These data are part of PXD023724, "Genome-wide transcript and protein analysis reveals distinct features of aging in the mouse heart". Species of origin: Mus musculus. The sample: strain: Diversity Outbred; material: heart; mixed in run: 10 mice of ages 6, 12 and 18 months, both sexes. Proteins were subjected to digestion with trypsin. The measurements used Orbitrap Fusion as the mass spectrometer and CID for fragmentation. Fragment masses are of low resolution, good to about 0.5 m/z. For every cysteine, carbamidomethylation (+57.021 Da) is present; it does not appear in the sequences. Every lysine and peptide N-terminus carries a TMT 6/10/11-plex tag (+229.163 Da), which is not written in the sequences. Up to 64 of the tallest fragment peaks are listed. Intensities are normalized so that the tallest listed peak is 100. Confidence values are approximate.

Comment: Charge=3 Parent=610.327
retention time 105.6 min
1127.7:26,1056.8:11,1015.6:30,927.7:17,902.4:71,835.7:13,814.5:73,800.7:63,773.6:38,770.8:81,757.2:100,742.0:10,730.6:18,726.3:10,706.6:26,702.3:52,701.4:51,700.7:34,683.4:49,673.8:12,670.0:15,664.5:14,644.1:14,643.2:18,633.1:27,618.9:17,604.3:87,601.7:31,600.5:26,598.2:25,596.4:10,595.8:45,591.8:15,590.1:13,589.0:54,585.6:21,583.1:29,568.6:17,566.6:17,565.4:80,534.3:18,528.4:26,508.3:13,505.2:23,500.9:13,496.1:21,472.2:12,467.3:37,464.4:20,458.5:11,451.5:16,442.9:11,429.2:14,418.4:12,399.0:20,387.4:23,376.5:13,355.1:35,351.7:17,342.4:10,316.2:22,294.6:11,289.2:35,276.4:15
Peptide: ELQTLIEAHFENR
Match confidence: secure
Molecular formula: C78[13C]4H130N21[15N]O25; Matched intensity: 44%; Bond coverage: 9 of 12; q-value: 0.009; Organism: Mus musculus; Neutral mass: 1827.959 Da; Order taken from the database: E1-Q3, N12-R13
Ions assigned:
* 289.2 = y2
* 418.4 = y3
* 565.4 = y4
* 702.3 = y5
* 773.6 = y6
* 387.4 = y6++
* 902.4 = y7
* 1015.6 = y8
* 508.3 = y8++
* 600.5 = b3
* 701.4 = b4
* 814.5 = b5
* 927.7 = b6
* 464.4 = b6++
* 1056.8 = b7
* 1127.7 = b8
* 633.1 = b9++
* 706.6 = b10++
* 770.8 = b11++
* 604.3 = precursor-H2O+++